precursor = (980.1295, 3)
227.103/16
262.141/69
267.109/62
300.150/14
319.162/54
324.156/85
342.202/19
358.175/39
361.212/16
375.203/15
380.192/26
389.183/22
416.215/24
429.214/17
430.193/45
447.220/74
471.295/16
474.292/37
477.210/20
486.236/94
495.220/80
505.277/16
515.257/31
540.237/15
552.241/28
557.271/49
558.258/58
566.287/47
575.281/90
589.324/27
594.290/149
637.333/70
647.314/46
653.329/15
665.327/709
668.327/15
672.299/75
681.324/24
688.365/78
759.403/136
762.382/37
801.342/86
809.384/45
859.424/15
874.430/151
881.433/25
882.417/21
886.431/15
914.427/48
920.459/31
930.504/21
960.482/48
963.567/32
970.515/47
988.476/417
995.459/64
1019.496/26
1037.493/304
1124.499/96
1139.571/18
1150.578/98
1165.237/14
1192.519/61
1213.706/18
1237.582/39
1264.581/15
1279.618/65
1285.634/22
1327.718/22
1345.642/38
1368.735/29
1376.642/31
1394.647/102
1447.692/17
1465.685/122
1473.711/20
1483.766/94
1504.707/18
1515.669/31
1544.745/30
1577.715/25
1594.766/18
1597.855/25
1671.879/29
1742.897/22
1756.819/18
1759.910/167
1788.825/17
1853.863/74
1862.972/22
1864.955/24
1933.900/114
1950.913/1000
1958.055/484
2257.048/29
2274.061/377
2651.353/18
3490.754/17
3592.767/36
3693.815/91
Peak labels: y2 +DK = 262.141, y3 +G = 319.162, y4 +Q = 447.220, y5 +Q = 575.281, y6 +L = 688.365, y7 +A = 759.403, y8 +D = 874.430, y9 +Y = 1037.493, y10 +I = 1150.578, y11 +E = 1279.618, y12 +D = 1394.647, y13 +A = 1465.685, y15 +YQ = 1756.819, y16 +P = 1853.863, y17 +P = 1950.913, y20 +PPE = 2274.061, b2 +HE = 267.109, b3 +L = 380.192, b4 +D = 495.220, b5 +V = 594.290, b6 +A = 665.327, b7 +P = 762.382, b9 +PE = 988.476, b12 +PPY = 1345.642, b13 +Q = 1473.711, b14 +A = 1544.745, b16 +DE = 1788.825, y4-H2O = 429.214, y4-NH3 = 430.193, y5-H2O = 557.271, y5-NH3 = 558.258, y12-H2O = 1376.642, y17-NH3 = 1933.900, y20-NH3 = 2257.048, b4-H2O = 477.210, b6-H2O = 647.314, b22-H2O^2 = 1237.582, a6 = 637.333, a9 = 960.482, int(PE) = 227.103, int(PPE) = 324.156, int(PPY) = 358.175, int(PYQ) = 389.183, int(PPYQ) = 486.236, int(PPYQAD) = 672.299, int(PPEPPY) = 681.324
Best candidate: HELDVAPPEPPYQADEIYDALQQGDK (confidence 99%)
Modified residues: none | Chemical formula: C130H192N32O46 | Monoisotopic mass: 2937.3668 Da | Matched intensity: 70% | Measured neutral mass: 2937.367 Da | Residues whose order the peaks leave open: H1-E2, P8-E9, D25-K26

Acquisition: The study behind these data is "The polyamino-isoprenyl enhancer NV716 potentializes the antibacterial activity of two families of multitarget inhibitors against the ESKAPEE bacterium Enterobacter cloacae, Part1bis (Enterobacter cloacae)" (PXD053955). The specimen is from Enterobacter cloacae. Sample details: strain: ATCC 23355; material: cell lysate; extract: streptavidin enrichment of click-labelled proteins. Proteolysis: trypsin. Measurements were performed with Q Exactive Plus as the instrument. Where isotope peaks gave a fragment's charge, it was converted to its singly charged m/z.